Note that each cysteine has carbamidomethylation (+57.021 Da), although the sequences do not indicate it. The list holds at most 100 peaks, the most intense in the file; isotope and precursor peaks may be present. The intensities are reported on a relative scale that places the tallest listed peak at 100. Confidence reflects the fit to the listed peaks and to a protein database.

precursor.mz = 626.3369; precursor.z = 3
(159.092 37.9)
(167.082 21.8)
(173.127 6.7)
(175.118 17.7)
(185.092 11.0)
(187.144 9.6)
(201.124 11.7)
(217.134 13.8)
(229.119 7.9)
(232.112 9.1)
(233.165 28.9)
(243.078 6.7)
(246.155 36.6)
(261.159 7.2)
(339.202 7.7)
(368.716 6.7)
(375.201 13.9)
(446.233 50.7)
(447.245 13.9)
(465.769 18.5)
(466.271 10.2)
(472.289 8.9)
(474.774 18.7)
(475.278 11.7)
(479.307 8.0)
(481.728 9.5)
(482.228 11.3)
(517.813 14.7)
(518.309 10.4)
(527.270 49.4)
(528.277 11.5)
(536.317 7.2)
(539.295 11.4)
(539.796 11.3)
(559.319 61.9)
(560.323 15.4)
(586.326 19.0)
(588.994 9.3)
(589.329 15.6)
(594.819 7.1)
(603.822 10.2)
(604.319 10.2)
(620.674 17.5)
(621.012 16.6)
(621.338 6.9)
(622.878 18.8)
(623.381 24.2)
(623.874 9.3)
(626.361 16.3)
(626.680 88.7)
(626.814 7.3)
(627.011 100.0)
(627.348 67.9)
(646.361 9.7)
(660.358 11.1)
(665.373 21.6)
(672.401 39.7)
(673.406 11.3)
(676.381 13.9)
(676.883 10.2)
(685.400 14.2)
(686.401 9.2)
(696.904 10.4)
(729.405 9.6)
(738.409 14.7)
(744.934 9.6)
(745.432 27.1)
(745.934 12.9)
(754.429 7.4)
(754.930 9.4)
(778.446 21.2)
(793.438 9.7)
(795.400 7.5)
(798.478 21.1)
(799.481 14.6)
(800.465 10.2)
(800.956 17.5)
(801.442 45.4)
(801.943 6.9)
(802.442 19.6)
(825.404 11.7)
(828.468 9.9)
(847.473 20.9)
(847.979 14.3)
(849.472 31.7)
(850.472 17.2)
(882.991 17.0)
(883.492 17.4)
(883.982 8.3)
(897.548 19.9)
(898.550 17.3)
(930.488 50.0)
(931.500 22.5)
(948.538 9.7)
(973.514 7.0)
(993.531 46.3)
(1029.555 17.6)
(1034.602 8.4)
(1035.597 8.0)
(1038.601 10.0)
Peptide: QMEPFPLHVLVNPSLR (secure, 99%)
Calculated mass: 1876.0029 Da
Share of listed intensity explained: 19%
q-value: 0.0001
Measured neutral mass: 1875.989 Da
Annotation: [(175.118, "y1"), (472.289, "y4"), (586.326, "y5"), (685.400, "y6"), (798.478, "y7"), (897.548, "y8"), (1034.602, "y9"), (517.813, "y9^2"), (622.878, "y11^2"), (744.934, "y13^2"), (795.400, "b14^2"), (800.465, "y14-H2O^2"), (800.956, "y14-NH3^2"), (243.078, "b2-NH3"), (825.404, "b7-H2O"), (481.728, "b8-H2O^2"), (482.228, "b8-NH3^2"), (232.112, "a2"), (620.674, "precursor-NH3^3"), (621.012, "precursor-NH3^3 isotope"), (623.381, "y11^2 isotope"), (686.401, "y6 isotope"), (799.481, "y7 isotope"), (898.550, "y8 isotope"), (1035.597, "y9 isotope")]

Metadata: Sample source (organism): Cricetulus griseus. Conditions of this sample: strain: CHO-K1 (monoclonal antibody producing); material: cells; medium: SFM-II; treatment: 37 °C (no shift). Proteins were digested with trypsin. Fragmentation by HCD; spectra measured on Orbitrap Eclipse.